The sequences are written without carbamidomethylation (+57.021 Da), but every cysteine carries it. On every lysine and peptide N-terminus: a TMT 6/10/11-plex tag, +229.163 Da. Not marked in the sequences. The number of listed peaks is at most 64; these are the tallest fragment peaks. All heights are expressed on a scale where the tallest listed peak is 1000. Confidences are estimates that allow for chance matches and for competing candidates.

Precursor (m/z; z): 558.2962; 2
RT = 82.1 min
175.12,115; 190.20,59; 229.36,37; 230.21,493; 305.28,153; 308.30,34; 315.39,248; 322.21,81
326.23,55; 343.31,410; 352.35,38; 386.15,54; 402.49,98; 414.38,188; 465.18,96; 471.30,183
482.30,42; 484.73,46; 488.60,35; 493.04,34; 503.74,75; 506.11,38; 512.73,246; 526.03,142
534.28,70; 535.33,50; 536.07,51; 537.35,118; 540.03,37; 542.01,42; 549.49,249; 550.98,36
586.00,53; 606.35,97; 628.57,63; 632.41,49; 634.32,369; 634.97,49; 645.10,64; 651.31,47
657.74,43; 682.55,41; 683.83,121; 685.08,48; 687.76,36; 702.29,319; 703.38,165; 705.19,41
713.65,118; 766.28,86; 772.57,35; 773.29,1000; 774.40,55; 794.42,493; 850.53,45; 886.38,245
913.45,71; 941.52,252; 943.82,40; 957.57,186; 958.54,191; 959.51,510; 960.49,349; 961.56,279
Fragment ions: 773.29 y6+ | 794.42 b5+ | 343.31 b1+ | 634.32 b4+ | 702.29 y5+ | 941.52 b6+ | 549.49 parent-H2O++ | 315.39 a1+ | 414.38 b2+ | 471.30 b3+ | 703.38 y5+ isotope | 175.12 y1+ | 606.35 a4+ | 465.18 y3-NH3+ | 322.21 y2+ | 913.45 a6+ | 774.40 y6+ isotope | 482.30 y3+
Suggested sequence: IAGYCFR
Chance of being right: 99%
Calculated monoisotopic mass: 1114.5796 Da
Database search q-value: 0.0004
Species: Paratrimastix pyriformis
Order not fixed by the main ion series: none

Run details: The sample comes from Paratrimastix pyriformis. The sample: material: cells; tmt channels: differential centrifugation subcellular fractions (LOPIT). Protease: trypsin. The spectra come from Orbitrap Fusion, and fragmentation was by CID. Fragment tolerance: 0.5 m/z.